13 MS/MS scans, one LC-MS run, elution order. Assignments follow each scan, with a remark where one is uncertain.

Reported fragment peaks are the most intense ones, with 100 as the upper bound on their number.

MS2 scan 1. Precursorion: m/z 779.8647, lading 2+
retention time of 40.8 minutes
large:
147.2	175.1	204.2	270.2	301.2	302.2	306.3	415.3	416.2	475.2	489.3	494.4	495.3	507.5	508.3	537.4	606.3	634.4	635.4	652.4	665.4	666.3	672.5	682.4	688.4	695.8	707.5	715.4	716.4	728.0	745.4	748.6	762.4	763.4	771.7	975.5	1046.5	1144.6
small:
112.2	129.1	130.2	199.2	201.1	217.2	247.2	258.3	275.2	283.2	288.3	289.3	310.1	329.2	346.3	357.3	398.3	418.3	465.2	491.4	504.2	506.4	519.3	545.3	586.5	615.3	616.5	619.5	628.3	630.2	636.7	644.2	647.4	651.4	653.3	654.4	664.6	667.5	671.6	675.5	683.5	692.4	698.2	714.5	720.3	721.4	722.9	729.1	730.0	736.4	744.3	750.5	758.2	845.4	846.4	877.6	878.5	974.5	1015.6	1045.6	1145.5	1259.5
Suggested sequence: DTAQQ[Deamidated]HYEAVNPGK (prob. 0.75) / DTAQ[Deamidated]QHYEAVNPGK (prob. 0.15)
Too few site-determining ions to place the modification firmly.
Ion assignments (best match): [(301.2, "y3+"), (665.4, "b6-NH3+"), (204.2, "y2+"), (147.2, "y1+"), (415.3, "y4+"), (666.3, "b6-NH3+ isotope"), (682.4, "b6+"), (1144.6, "b10+"), (416.2, "b4+"), (270.2, "b3-H2O+"), (974.5, "b8+"), (398.3, "y4-NH3+ or b4-H2O+"), (1045.6, "b9+"), (129.1, "y1-H2O+"), (1145.5, "b10+ isotope"), (545.3, "b5+"), (217.2, "b2+"), (288.3, "b3+"), (283.2, "y3-H2O+"), (845.4, "b7+"), (877.6, "y8+"), (199.2, "b2-H2O+"), (714.5, "y7+")]

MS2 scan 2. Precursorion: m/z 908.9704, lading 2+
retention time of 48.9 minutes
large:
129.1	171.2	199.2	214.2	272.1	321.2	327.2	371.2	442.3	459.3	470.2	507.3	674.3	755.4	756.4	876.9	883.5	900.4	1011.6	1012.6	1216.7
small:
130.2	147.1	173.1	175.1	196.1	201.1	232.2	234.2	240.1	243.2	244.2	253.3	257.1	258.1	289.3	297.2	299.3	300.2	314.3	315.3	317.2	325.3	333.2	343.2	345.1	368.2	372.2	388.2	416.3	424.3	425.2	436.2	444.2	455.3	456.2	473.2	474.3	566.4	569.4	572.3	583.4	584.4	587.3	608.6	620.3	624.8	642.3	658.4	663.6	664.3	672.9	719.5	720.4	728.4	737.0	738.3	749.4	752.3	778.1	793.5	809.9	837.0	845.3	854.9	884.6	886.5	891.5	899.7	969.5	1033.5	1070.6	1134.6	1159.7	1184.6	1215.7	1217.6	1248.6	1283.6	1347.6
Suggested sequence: GSSLQQGFQ[Deamidated]KPAQAVNR (prob. 0.95)
Modifications: deamidation on Q9
Ion assignments: [(755.4, "y7+"), (371.2, "y3-NH3+"), (883.5, "y8+"), (272.1, "y2-NH3+"), (1216.7, "y11+"), (214.2, "b3-H2O+"), (442.3, "y8++ or y4-NH3+"), (327.2, "b4-H2O+"), (459.3, "y4+"), (756.4, "y7+ isotope"), (1012.6, "y9+"), (289.3, "y2+"), (737.0, "y13++"), (175.1, "y1+"), (345.1, "b4+"), (317.2, "a4+"), (232.2, "b3+"), (388.2, "y3+"), (587.3, "y5+"), (884.6, "y8+ isotope"), (569.4, "y5-H2O+"), (456.2, "b5-NH3+"), (473.2, "b5+"), (672.9, "y12++"), (455.3, "b5-H2O+"), (1217.6, "y11+ isotope"), (793.5, "y14++"), (584.4, "b6-NH3+"), (372.2, "y3-NH3+ isotope")]

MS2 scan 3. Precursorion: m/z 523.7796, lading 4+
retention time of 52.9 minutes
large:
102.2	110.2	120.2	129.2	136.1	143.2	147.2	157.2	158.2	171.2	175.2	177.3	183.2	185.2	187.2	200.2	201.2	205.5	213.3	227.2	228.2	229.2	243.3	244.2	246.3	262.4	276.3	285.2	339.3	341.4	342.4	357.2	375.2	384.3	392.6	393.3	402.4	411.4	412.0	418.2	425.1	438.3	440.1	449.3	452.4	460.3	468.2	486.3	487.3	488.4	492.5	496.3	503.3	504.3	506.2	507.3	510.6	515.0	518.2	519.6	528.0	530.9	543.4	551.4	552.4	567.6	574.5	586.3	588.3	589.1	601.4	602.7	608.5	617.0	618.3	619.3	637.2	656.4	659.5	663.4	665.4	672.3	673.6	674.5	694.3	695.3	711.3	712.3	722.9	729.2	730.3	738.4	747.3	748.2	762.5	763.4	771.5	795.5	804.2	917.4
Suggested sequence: ALRPLPDKFHGLQ[Deamidated]DQEAR (prob. 0.75) / ALRPLPDKFHGLQDQ[Deamidated]EAR (prob. 0.20)
Too few site-determining ions to place the modification firmly.
Ion assignments (best match): [(551.4, "b5+"), (120.2, "Imm-F"), (617.0, "b11++"), (375.2, "y3+"), (246.3, "y2+"), (515.0, "y13+++"), (341.4, "b3+"), (175.2, "y1+"), (503.3, "y4+"), (795.5, "b14++"), (530.9, "b14+++"), (747.3, "y6+"), (673.6, "b12++"), (552.4, "b5+ isotope"), (771.5, "y13++"), (763.4, "b7+"), (157.2, "a2+ or y1-H2O+"), (110.2, "Imm-H"), (722.9, "y12++"), (601.4, "y10++ or y5-NH3+"), (185.2, "b2+"), (528.0, "y9++"), (917.4, "y8+"), (438.3, "b4+"), (665.4, "y11++"), (504.3, "y4+ isotope"), (748.2, "y6+ isotope")]

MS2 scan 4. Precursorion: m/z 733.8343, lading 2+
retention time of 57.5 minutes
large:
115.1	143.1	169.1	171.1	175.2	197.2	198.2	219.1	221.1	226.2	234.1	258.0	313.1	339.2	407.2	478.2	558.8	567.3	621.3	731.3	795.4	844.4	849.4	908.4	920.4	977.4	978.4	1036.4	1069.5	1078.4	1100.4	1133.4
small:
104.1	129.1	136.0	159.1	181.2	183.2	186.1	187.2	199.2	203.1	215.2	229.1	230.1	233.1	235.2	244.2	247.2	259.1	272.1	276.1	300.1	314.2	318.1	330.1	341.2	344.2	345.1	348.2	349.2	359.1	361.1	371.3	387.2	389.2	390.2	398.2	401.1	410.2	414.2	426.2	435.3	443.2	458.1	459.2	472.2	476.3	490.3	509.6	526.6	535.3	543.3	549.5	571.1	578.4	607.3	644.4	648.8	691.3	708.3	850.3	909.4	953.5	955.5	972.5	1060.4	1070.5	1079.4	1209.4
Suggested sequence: AADMTGADIE[Methyl]AMTR (prob. 0.85)
Modifications: methylation on E10
Ion assignments: [(977.4, "y9+"), (258.0, "b3+"), (1078.4, "y10+"), (849.4, "y7+"), (143.1, "b2+"), (621.3, "y5+"), (920.4, "y8+"), (115.1, "a2+"), (478.2, "y4+"), (175.2, "y1+"), (407.2, "y3+"), (978.4, "y9+ isotope"), (1079.4, "y10+ isotope"), (104.1, "Imm-M"), (276.1, "y2+"), (1209.4, "y11+"), (490.3, "b5+"), (850.3, "y7+ isotope"), (361.1, "a4+"), (472.2, "b5-H2O+"), (230.1, "a3+")]

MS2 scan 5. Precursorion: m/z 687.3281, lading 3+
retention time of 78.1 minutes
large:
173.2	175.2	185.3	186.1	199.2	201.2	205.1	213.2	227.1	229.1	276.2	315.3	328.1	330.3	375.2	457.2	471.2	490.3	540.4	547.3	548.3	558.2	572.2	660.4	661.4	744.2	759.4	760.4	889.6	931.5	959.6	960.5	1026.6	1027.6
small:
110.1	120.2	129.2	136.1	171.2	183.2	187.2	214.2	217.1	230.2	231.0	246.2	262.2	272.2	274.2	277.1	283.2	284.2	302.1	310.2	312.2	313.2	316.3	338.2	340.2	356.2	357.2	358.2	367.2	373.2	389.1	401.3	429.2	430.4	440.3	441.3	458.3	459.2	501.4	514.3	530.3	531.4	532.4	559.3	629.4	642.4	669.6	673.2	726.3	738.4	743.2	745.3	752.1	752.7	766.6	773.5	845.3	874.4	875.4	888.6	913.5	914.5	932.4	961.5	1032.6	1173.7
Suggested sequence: VEVETPEEN[Deamidated]TGDVIGDLSR (prob. 0.90)
Modifications: deamidation on N9
Ion assignments: [(547.3, "y5+"), (660.4, "y6+"), (229.1, "b2+"), (201.2, "a2+"), (661.4, "y6+ isotope"), (375.2, "y3+"), (548.3, "y5+ isotope"), (759.4, "y7+"), (931.5, "y9+"), (328.1, "b3+"), (457.2, "b4+"), (175.2, "y1+"), (490.3, "y4+"), (760.4, "y7+ isotope"), (558.2, "b5+"), (540.4, "b5-H2O+"), (874.4, "y8+"), (310.2, "b3-H2O+"), (752.1, "y14++"), (913.5, "b8+ or y9-H2O+"), (1032.6, "y10+"), (262.2, "y2+"), (358.2, "y3-NH3+"), (274.2, "y5++"), (932.4, "y9+ isotope")]

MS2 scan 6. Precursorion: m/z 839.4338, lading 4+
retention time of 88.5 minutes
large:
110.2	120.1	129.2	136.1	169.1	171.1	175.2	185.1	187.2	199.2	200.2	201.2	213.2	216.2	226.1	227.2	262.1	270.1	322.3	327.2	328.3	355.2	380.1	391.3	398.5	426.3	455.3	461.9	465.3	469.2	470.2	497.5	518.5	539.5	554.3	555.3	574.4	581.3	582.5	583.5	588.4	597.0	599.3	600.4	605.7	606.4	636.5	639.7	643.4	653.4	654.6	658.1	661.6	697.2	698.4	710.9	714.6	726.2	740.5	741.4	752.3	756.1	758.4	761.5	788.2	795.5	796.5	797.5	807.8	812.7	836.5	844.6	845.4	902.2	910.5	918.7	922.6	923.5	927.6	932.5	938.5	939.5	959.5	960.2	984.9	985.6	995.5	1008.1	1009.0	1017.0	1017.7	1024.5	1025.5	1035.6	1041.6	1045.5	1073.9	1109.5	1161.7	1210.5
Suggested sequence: TPAGTKPVVALASQQAPQENLDLNDPVNYFR selected as M+1 (prob. 0.35) / TPAGTKPVVALASQ[Deamidated]QAPQENLDLNDPVNYFR (prob. 0.30) / TPAGTKPVVALASQQ[Deamidated]APQENLDLNDPVNYFR (prob. 0.15)
Ion assignments (best match): [(795.5, "y6+"), (1017.0, "y17++"), (796.5, "y6+ isotope"), (199.2, "b2+"), (136.1, "Imm-Y"), (1024.5, "y8+"), (518.5, "b11++"), (599.3, "y4+"), (698.4, "y5+"), (175.2, "y1+"), (398.5, "y6++"), (581.3, "y4-H2O+"), (171.1, "a2+"), (327.2, "b4+"), (120.1, "Imm-F"), (426.3, "b9++"), (910.5, "y7+"), (1025.5, "y8+ isotope"), (461.9, "b10++"), (653.4, "b7+"), (322.3, "y2+"), (661.6, "b14++"), (270.1, "b3+"), (922.6, "b10+"), (1035.6, "b11+")]

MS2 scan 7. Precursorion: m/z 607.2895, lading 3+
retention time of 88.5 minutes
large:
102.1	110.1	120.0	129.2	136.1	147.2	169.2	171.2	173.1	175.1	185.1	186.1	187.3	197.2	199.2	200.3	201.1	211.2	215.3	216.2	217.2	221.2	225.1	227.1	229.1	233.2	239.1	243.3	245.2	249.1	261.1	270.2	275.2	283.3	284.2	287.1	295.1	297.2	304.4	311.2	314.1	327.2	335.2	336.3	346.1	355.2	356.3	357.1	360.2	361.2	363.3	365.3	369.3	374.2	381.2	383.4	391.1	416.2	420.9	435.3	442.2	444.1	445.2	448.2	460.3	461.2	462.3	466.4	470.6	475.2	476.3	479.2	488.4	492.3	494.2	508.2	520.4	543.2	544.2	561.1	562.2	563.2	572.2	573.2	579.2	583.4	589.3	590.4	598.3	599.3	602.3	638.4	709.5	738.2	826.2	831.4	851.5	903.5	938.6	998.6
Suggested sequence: TSASQYALFLEDEW[Trp->Kynurenin]R (prob. 0.85)
Modifications: oxidation to kynurenine on W14
Ion assignments: [(120.0, "Imm-F"), (851.5, "y6+"), (738.2, "y5+"), (136.1, "Imm-Y"), (494.2, "y3+"), (998.6, "y7+"), (365.3, "y2+"), (175.1, "y1+"), (475.2, "b5+"), (355.2, "b7++"), (638.4, "b6+")]

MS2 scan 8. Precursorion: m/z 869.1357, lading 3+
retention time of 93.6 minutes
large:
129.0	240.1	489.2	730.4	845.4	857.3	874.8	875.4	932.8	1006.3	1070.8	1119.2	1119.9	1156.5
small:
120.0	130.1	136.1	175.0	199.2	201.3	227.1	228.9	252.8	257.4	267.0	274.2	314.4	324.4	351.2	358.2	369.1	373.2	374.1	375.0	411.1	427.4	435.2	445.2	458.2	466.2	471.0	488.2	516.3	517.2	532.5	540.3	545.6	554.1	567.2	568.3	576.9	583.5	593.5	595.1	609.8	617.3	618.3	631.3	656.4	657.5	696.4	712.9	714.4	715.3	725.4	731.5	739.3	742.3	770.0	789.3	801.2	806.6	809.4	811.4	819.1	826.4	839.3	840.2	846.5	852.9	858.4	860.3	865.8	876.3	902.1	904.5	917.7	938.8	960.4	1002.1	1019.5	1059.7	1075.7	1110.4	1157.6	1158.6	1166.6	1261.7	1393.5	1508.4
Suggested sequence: EE[Dehydrated]KPEFDPILLRPVDDLELTVR (prob. 0.55) / E[Dehydrated]EKPEFDPILLRPVDDLELTVR (prob. 0.30)
Too few site-determining ions to place the modification firmly.
Ion assignments (best match): [(875.4, "y15++"), (1119.2, "y19++"), (1006.3, "y17++"), (857.3, "b7+"), (932.8, "y16++"), (730.4, "y6+"), (1156.5, "y10+"), (1070.8, "y18++"), (845.4, "y7+"), (731.5, "y6+ isotope"), (175.0, "y1+"), (595.1, "b5+"), (725.4, "b12++"), (351.2, "b3-H2O+"), (488.2, "y4+"), (466.2, "b4+"), (742.3, "b6+"), (617.3, "y5+"), (567.2, "a5+"), (369.1, "b3+"), (858.4, "b7+ isotope"), (274.2, "y2+"), (770.0, "y13++"), (839.3, "b7-H2O+"), (846.5, "y7+ isotope"), (1157.6, "y10+ isotope"), (1166.6, "b20++"), (120.0, "Imm-F"), (960.4, "y8+"), (840.2, "b7-H2O+ isotope")]

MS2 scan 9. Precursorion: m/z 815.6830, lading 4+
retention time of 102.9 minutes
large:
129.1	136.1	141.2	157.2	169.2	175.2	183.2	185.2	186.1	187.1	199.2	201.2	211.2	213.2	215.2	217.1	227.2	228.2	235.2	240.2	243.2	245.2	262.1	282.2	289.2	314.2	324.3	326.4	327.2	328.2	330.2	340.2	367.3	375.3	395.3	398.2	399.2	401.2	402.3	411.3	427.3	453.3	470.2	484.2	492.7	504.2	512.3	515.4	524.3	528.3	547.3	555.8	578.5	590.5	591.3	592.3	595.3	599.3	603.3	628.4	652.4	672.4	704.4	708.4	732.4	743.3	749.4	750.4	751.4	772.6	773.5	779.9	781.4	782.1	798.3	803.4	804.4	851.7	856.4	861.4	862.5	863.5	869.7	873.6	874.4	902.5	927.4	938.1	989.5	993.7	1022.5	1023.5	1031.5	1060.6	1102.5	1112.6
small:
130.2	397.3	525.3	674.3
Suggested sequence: APILEALTDLGYEKPSPIQ[Deamidated]AEC[Carbamidomethyl]IPHLLGGR (prob. 0.80)
Ion assignments: [(749.4, "y7+"), (750.4, "y7+ isotope"), (375.3, "y7++"), (169.2, "b2+"), (282.2, "b3+"), (873.6, "y16++"), (141.2, "a2+"), (524.3, "b5+"), (136.1, "Imm-Y"), (402.3, "y4+"), (395.3, "b4+"), (175.2, "y1+"), (595.3, "b6+"), (515.4, "y5+"), (289.2, "y3+"), (652.4, "y6+"), (1022.5, "y9+"), (708.4, "b7+"), (862.5, "y8+"), (525.3, "b5+ isotope")]

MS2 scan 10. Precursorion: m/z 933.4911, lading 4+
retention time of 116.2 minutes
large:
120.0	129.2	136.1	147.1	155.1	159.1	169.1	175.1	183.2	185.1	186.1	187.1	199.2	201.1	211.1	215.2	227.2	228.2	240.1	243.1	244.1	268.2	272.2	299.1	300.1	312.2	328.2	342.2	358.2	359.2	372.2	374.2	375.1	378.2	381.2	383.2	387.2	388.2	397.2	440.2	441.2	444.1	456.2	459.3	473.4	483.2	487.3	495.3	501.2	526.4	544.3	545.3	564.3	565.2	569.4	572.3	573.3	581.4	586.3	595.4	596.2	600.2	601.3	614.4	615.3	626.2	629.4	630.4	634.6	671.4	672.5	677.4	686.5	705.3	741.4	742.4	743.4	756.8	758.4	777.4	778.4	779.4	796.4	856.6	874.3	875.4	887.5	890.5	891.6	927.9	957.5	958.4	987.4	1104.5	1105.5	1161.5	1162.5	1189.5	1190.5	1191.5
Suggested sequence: KASQNTIE[Methyl]AFGPLLPEFLGGSADLAPSNLTLWSGSK (prob. 0.35)
Ion assignments: [(1189.5, "y11+"), (595.4, "y11++"), (1190.5, "y11+ isotope"), (630.4, "b6+"), (120.0, "Imm-F"), (677.4, "y6+"), (564.3, "y5+"), (778.4, "y7+"), (1161.5, "b11+"), (891.6, "y8+"), (378.2, "y4+"), (957.5, "b9+"), (1104.5, "b10+"), (581.4, "b11++"), (743.4, "b7+"), (372.2, "b7++"), (686.5, "b13++"), (779.4, "y7+ isotope"), (958.4, "b9+ isotope"), (1105.5, "b10+ isotope"), (147.1, "y1+"), (397.2, "b4-H2O+"), (159.1, "Imm-W")]

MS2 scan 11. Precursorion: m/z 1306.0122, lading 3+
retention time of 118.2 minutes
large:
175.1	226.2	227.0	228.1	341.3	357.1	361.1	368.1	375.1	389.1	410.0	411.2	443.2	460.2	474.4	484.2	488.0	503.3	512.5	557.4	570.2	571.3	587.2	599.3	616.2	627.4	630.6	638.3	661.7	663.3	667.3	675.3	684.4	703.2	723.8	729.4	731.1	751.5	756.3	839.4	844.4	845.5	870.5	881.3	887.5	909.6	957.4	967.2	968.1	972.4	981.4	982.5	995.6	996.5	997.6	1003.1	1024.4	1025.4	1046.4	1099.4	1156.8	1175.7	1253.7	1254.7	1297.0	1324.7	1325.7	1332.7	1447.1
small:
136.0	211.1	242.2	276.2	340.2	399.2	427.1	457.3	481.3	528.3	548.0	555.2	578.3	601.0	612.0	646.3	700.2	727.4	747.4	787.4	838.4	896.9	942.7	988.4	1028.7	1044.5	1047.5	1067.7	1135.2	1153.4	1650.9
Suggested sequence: LNLFQLSAHPGIVQEGYDETDEIAPGAALGSLLLSVR, carrying a sodium ion in place of a proton (+21.982 Da) at an undetermined site (prob. 0.90)
Ion assignments: [(1253.7, "y13+"), (228.1, "b2+"), (1024.4, "b9+"), (1254.7, "y13+ isotope"), (627.4, "y13++"), (341.3, "b3+"), (1324.7, "y14+"), (844.4, "y8+"), (175.1, "y1+"), (1325.7, "y14+ isotope"), (474.4, "y4+"), (729.4, "b6+"), (845.5, "y8+ isotope"), (587.2, "y5+"), (1025.4, "b9+ isotope"), (599.3, "b5-NH3+"), (616.2, "b5+"), (361.1, "y3+"), (1156.8, "y12+"), (887.5, "b8+"), (957.4, "y9+"), (870.5, "b8-NH3+"), (1175.7, "b21++"), (1297.0, "b23++"), (1650.9, "y32++"), (211.1, "b2-NH3+"), (700.2, "y6+"), (1067.7, "b19++"), (1135.2, "y22++"), (787.4, "y7+"), (1028.7, "y10+"), (136.0, "Imm-Y")]

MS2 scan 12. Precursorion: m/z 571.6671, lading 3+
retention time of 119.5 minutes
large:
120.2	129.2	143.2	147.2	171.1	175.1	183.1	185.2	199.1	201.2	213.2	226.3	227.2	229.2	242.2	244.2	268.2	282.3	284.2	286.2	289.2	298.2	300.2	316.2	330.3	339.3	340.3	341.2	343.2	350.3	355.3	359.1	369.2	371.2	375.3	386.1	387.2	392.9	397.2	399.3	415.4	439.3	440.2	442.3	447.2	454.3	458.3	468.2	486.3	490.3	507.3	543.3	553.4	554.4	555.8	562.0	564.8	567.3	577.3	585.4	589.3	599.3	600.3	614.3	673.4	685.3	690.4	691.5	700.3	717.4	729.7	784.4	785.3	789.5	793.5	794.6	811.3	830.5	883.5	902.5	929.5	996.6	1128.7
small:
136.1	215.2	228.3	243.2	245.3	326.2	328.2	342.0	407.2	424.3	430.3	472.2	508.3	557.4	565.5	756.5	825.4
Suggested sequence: VADLSVPQ[Deamidated]LVLSFVPK (prob. 0.98)
Modifications: deamidation on Q8
Ion assignments: [(244.2, "y2+"), (784.4, "b15++"), (690.4, "y6+"), (490.3, "y4+"), (577.3, "y5+"), (789.5, "y7+"), (227.2, "y2-NH3+"), (564.8, "y10++"), (468.2, "b5-H2O+"), (567.3, "b6-H2O+"), (286.2, "b3+"), (343.2, "y3+"), (585.4, "b6+"), (143.2, "a2+"), (486.3, "b5+"), (902.5, "y8+"), (120.2, "Imm-F"), (614.3, "y11++"), (171.1, "b2+"), (458.3, "a5+"), (673.4, "y6-NH3+"), (1128.7, "y10+"), (147.2, "y1+"), (399.3, "b4+"), (691.5, "y6+ isotope"), (326.2, "y3-NH3+")]

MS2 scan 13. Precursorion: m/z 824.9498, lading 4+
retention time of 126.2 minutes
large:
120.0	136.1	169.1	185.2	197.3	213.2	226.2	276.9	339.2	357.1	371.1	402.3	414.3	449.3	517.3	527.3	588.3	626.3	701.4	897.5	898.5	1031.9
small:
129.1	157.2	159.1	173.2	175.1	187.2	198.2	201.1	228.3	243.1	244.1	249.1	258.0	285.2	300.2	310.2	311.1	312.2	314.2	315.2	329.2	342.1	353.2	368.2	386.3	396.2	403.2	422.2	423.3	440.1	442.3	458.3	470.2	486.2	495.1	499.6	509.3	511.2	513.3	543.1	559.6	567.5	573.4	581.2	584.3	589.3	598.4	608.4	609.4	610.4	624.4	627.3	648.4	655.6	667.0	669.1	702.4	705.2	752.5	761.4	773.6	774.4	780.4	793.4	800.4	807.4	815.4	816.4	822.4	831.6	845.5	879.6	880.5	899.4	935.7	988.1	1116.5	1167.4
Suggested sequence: not identified

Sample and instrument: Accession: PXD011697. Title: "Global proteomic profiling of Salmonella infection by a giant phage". Organism of origin: Salmonella phage SPN3US. Sample details: material: cells; medium: M9CA medium with glucose. Digested with trypsin. The instrument used was Orbitrap Fusion Lumos. Fragment tolerance: 0.5 m/z.